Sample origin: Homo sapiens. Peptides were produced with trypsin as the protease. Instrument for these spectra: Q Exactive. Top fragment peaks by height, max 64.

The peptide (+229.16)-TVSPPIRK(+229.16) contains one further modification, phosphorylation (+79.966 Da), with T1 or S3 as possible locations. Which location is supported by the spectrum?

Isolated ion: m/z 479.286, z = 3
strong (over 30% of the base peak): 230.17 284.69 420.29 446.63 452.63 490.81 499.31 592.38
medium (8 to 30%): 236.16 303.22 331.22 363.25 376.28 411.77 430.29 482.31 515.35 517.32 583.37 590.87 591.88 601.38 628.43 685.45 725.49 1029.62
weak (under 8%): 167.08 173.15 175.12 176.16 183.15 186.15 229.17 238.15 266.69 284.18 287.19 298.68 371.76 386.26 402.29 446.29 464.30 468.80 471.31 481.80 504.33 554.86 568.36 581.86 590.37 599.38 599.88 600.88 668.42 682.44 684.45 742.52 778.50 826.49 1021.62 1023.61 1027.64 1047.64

b1 at 331.22 and b2 at 430.29 can be matched with the modification on S3, but not with it on T1. Answer: S3 ((+229.16)-TVS(+79.97)PPIRK(+229.16)).

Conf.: 99%
Ion assignments: 230.17 tag ion; 266.69 y2++; 303.22 a1; 331.22 b1; 363.25 y4-NH3++; 371.76 y4++; 376.28 y1; 402.29 a2; 411.77 y5-NH3++; 420.29 y5++; 430.29 b2; 446.63 prec-H3PO4+++; 464.30 int(PPIR); 481.80 b7-H3PO4++; 499.31 b3-H3PO4; 504.33 y7-H3PO4++; 515.35 y2-NH3; 628.43 y3-NH3; 725.49 y4-NH3; 742.52 y4